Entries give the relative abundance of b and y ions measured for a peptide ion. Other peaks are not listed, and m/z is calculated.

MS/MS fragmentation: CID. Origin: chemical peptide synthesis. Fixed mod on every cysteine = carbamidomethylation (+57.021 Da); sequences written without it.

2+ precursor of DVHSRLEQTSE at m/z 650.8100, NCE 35
(235.092 10) <y(2)>
(336.140 19) <y(3)>
(352.162 14) <b(3)>
(419.214 2) <b(7)^2>
(439.194 4) <b(4)>
(464.199 14) <y(4)>
(475.233 2) <y(8)^2>
(483.244 46) <b(8)^2>
(533.767 14) <b(9)^2>
(543.762 100) <y(9)^2>
(577.283 91) <b(10)^2>
(593.241 17) <y(5)>
(593.297 36) <y(10)^2>
(595.295 14) <b(5)>
(706.325 7) <y(6)>
(708.379 20) <b(6)>
(837.421 27) <b(7)>
(862.427 6) <y(7)>
(949.458 16) <y(8)>
(965.480 20) <b(8)>
(1066.528 4) <b(9)>
(1086.517 1) <y(9)>

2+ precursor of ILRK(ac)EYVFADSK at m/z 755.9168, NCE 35
(234.145 17) <y(2)>
(333.676 2) <y(6)^2>
(349.172 7) <y(3)>
(383.277 2) <b(3)>
(420.209 10) <y(4)>
(423.248 1) <b(6)^2>
(472.782 1) <b(7)^2>
(546.316 1) <b(8)^2>
(553.382 2) <b(4)>
(567.277 24) <y(5)>
(581.835 1) <b(9)^2>
(639.348 2) <b(10)^2>
(642.833 4) <y(10)^2>
(666.346 7) <y(6)>
(682.425 15) <b(5)>
(699.375 7) <y(11)^2>
(829.409 11) <y(7)>
(845.488 13) <b(6)>
(944.556 46) <b(7)>
(958.452 3) <y(8)>
(1091.625 28) <b(8)>
(1128.557 5) <y(9)>
(1162.662 27) <b(9)>
(1277.689 100) <b(10)>
(1364.721 16) <b(11)>

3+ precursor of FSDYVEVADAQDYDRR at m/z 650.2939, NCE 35
(235.108 5) <b(2)>
(331.220 2) <y(2)>
(350.135 4) <b(3)>
(462.220 3) <y(7)^2>
(513.198 4) <b(4)>
(519.734 9) <y(8)^2>
(555.252 7) <y(9)^2>
(604.786 7) <y(10)^2>
(609.310 1) <y(4)>
(612.266 7) <b(5)>
(669.308 35) <y(11)^2>
(718.842 40) <y(12)^2>
(741.309 1) <b(6)>
(800.374 28) <y(13)^2>
(840.377 1) <b(7)>
(852.396 3) <y(6)>
(857.887 100) <y(14)^2>
(901.403 36) <y(15)^2>
(911.415 1) <b(8)>

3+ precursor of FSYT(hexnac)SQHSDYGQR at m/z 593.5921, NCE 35
(235.108 20) <b(2)>
(360.199 6) <y(3)>
(398.171 3) <b(3)>
(431.694 5) <y(7)^2>
(495.723 3) <y(8)^2>
(523.262 44) <y(4)>
(527.727 16) <b(7)^2>
(539.239 24) <y(9)^2>
(571.243 3) <b(8)^2>
(628.757 7) <b(9)^2>
(638.289 4) <y(5)>
(691.303 19) <y(10)^2>
(725.321 8) <y(6)>
(772.834 100) <y(11)^2>
(816.350 22) <y(12)^2>
(862.380 7) <y(7)>
(1054.448 14) <b(7)>
(1077.471 2) <y(9)>

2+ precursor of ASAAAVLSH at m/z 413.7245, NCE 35
(156.077 8) <y(1)>
(159.076 19) <b(2)>
(230.114 15) <b(3)>
(243.109 27) <y(2)>
(299.171 1) <y(6)^2>
(301.151 45) <b(4)>
(334.690 27) <y(7)^2>
(356.193 60) <y(3)>
(372.188 45) <b(5)>
(378.206 8) <y(8)^2>
(455.261 86) <y(4)>
(471.256 31) <b(6)>
(526.298 100) <y(5)>
(584.340 21) <b(7)>
(597.336 57) <y(6)>
(668.373 73) <y(7)>
(671.372 4) <b(8)>
(755.405 3) <y(8)>

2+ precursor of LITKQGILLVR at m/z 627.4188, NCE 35
(227.175 6) <b(2)>
(274.187 3) <y(2)>
(328.223 7) <b(3)>
(387.271 9) <y(3)>
(456.318 5) <b(4)>
(463.811 17) <y(8)^2>
(500.355 15) <y(4)>
(514.335 89) <y(9)^2>
(540.363 1) <b(10)^2>
(570.877 12) <y(10)^2>
(584.377 19) <b(5)>
(613.440 6) <y(5)>
(641.398 4) <b(6)>
(670.461 63) <y(6)>
(754.482 7) <b(7)>
(798.520 100) <y(7)>
(867.566 5) <b(8)>
(926.615 14) <y(8)>
(980.650 4) <b(9)>
(1027.662 30) <y(9)>
(1079.719 6) <b(10)>

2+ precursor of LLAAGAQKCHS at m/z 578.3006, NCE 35
(227.175 23) <b(2)>
(243.109 6) <y(2)>
(298.213 24) <b(3)>
(365.669 3) <y(6)^2>
(369.250 8) <b(4)>
(377.235 4) <b(8)^2>
(394.179 10) <y(7)^2>
(403.139 10) <y(3)>
(426.271 6) <b(5)>
(429.698 32) <y(8)^2>
(457.250 5) <b(9)^2>
(465.217 100) <y(9)^2>
(497.308 9) <b(6)>
(521.759 35) <y(10)^2>
(525.779 90) <b(10)^2>
(531.234 15) <y(4)>
(625.367 6) <b(7)>
(659.293 12) <y(5)>
(730.330 17) <y(6)>
(753.462 9) <b(8)>
(787.352 62) <y(7)>
(858.389 32) <y(8)>
(913.492 22) <b(9)>
(929.426 46) <y(9)>

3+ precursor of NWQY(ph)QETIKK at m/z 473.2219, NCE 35
(147.113 19) <y(1)>
(194.650 3) <y(3)^2>
(245.173 12) <y(4)^2>
(275.208 7) <y(2)>
(301.130 25) <b(2)>
(309.695 5) <y(5)^2>
(373.724 14) <y(6)^2>
(388.292 20) <y(3)>
(429.188 31) <b(3)>
(489.340 18) <y(4)>
(495.239 66) <y(7)^2>
(559.268 100) <y(8)^2>
(618.382 12) <y(5)>
(636.276 8) <b(9)^2>
(652.308 63) <y(9)^2>
(672.218 6) <b(4)>
(746.441 7) <y(6)>
(800.276 9) <b(5)>
(929.319 1) <b(6)>
(989.470 3) <y(7)>
(1143.451 2) <b(8)>

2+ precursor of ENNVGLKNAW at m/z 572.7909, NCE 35
(205.097 73) <y(1)>
(244.093 6) <b(2)>
(276.134 9) <y(2)>
(316.182 14) <y(5)^2>
(344.692 3) <y(6)^2>
(358.136 9) <b(3)>
(378.206 2) <b(7)^2>
(390.177 8) <y(3)>
(394.227 9) <y(7)^2>
(435.227 3) <b(8)^2>
(451.248 6) <y(8)^2>
(457.204 41) <b(4)>
(470.746 84) <b(9)^2>
(508.270 16) <y(9)^2>
(514.226 22) <b(5)>
(518.272 55) <y(4)>
(627.310 14) <b(6)>
(631.356 8) <y(5)>
(688.378 100) <y(6)>
(755.405 6) <b(7)>
(787.446 9) <y(7)>
(869.448 6) <b(8)>
(901.489 8) <y(8)>
(940.485 91) <b(9)>
(1015.532 3) <y(9)>

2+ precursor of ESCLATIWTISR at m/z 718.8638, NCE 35
(262.151 11) <y(2)>
(375.235 10) <y(3)>
(377.113 5) <b(3)>
(474.269 1) <y(8)^2>
(476.283 37) <y(4)>
(490.197 5) <b(4)>
(561.234 10) <b(5)>
(610.826 12) <y(10)^2>
(654.342 2) <y(11)^2>
(662.281 100) <b(6)>
(775.446 38) <y(6)>
(876.494 56) <y(7)>
(947.531 36) <y(8)>
(961.445 8) <b(8)>
(1060.615 7) <y(9)>
(1062.492 5) <b(9)>
(1175.577 3) <b(10)>
(1220.646 1) <y(10)>
(1262.609 2) <b(11)>

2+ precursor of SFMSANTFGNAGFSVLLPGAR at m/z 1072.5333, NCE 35
(366.148 1) <b(3)>
(400.230 100) <y(4)>
(453.180 1) <b(4)>
(513.314 33) <y(5)>
(626.398 43) <y(6)>
(629.849 2) <y(13)^2>
(638.260 4) <b(6)>
(725.467 5) <y(7)>
(739.308 3) <b(7)>
(812.499 28) <y(8)>
(886.376 8) <b(8)>
(955.483 10) <y(19)^2>
(959.567 11) <y(9)>
(1016.589 46) <y(10)>
(1029.017 5) <y(20)^2>
(1057.441 4) <b(10)>
(1087.626 23) <y(11)>
(1128.478 20) <b(11)>
(1185.499 4) <b(12)>
(1201.669 13) <y(12)>
(1258.690 39) <y(13)>
(1332.568 8) <b(13)>
(1405.759 20) <y(14)>
(1419.600 5) <b(14)>
(1506.806 11) <y(15)>
(1518.668 16) <b(15)>
(1620.849 11) <y(16)>
(1631.752 29) <b(16)>
(1744.836 95) <b(17)>
(1778.918 1) <y(18)>
(1969.948 6) <b(20)>

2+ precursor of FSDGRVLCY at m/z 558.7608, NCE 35
(182.081 10) <y(1)>
(235.108 13) <b(2)>
(342.112 69) <y(2)>
(350.135 4) <b(3)>
(388.208 3) <b(7)^2>
(441.711 2) <y(7)^2>
(455.196 10) <y(3)>
(468.224 98) <b(8)^2>
(485.227 3) <y(8)^2>
(563.257 5) <b(5)>
(662.326 22) <b(6)>
(710.365 2) <y(5)>
(767.387 12) <y(6)>
(775.410 100) <b(7)>
(882.414 44) <y(7)>
(935.440 24) <b(8)>
(969.446 11) <y(8)>